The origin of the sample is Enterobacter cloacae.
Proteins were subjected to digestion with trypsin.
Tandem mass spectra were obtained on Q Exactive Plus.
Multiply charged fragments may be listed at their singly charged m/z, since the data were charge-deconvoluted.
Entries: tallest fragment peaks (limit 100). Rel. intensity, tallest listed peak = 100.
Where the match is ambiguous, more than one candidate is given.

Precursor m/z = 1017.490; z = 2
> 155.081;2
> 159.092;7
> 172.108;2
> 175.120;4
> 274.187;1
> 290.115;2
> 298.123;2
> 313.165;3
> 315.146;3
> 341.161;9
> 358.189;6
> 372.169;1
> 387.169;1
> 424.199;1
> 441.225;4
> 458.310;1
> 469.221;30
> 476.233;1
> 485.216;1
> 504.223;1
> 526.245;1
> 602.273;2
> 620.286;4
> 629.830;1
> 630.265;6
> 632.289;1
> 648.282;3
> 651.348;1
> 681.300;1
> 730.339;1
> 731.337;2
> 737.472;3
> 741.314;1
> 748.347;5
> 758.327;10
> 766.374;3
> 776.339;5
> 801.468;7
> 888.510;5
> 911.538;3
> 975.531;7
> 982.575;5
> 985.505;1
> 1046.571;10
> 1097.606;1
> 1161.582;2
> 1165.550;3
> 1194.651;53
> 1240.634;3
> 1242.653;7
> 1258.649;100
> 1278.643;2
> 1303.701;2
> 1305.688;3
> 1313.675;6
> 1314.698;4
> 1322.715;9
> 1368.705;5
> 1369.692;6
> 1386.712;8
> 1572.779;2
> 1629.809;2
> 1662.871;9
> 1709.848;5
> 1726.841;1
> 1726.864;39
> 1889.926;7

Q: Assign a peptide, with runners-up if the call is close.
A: GSYPGWQPDASSPVM(ox)ALVR
Probability correct: 99%

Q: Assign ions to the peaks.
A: 155.081 = internal PG, 159.092 = immonium W, 175.120 = y1, 274.187 = y2, 290.115 = b3-H2O, 315.146 = internal WQ, 341.161 = internal PGW, 372.169 = internal GWQ, 387.169 = b4-H2O, 458.310 = y4, 469.221 = internal PGWQ, 504.223 = internal YPGW, 620.286 = a6, 629.830 = y12^2, 630.265 = b6-H2O, 648.282 = b6, 681.300 = internal PGWQPD, 737.472 = y7-CH4SO, 748.347 = a7, 758.327 = b7-H2O, 776.339 = b7, 801.468 = y7, 911.538 = y9-CH4SO, 975.531 = y9, 982.575 = y10-CH4SO, 1046.571 = y10, 1097.606 = y11-CH4SO, 1194.651 = y12-CH4SO, 1240.634 = y12-H2O, 1258.649 = y12, 1322.715 = y13-CH4SO, 1368.705 = y13-H2O, 1369.692 = y13-NH3, 1386.712 = y13, 1572.779 = y14, 1629.809 = y15, 1662.871 = y16-CH4SO, 1709.848 = y16-NH3, 1726.864 = y16, 1889.926 = y17

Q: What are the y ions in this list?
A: y1, y2, y4, y7, y9, y10, y12, y13, y14, y15, y16 and y17.

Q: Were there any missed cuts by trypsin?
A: The peptide contains none.